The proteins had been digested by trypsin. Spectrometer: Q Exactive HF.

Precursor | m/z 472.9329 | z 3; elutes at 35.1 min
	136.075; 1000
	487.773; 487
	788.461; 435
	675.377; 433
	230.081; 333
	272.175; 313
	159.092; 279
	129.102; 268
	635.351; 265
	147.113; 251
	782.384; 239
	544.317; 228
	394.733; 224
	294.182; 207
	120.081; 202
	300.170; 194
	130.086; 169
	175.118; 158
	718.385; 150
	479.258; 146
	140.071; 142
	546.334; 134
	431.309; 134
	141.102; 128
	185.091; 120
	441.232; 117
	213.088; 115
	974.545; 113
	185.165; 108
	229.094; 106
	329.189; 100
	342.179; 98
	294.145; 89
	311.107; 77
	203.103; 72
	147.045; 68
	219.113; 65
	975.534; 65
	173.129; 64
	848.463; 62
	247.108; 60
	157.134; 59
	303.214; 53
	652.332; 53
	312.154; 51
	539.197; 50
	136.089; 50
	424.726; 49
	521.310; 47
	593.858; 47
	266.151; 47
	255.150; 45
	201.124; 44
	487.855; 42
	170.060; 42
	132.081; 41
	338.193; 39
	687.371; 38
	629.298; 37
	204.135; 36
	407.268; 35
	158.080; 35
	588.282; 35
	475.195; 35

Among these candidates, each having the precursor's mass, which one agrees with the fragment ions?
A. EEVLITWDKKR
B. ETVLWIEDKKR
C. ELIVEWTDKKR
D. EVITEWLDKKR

Candidate B. How many b and y ions does each candidate match? 4 for A, 12 for B, 4 for C and 6 for D.

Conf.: confident, 99%
Assignments:
ion	m/z
y1	175.12
y2	303.21
y3	431.31
y4	546.33
y5	675.38
y5++	338.19
y6	788.46
y6++	394.73
y7	974.55
y7++	487.77
y8++	544.32
y9++	593.86
y5-H2O++	329.19
y7-NH3++	479.26
b2-H2O	213.09
b3-H2O	312.15
a2	203.10
imm(W)	159.09
Likely also present: YM(ox)NNIFK, 2+, precursor 473.23. Ions: y1 147.11, y2 294.18, b2 311.11, y3 407.27, y4 521.31, y5 635.35, y6 782.38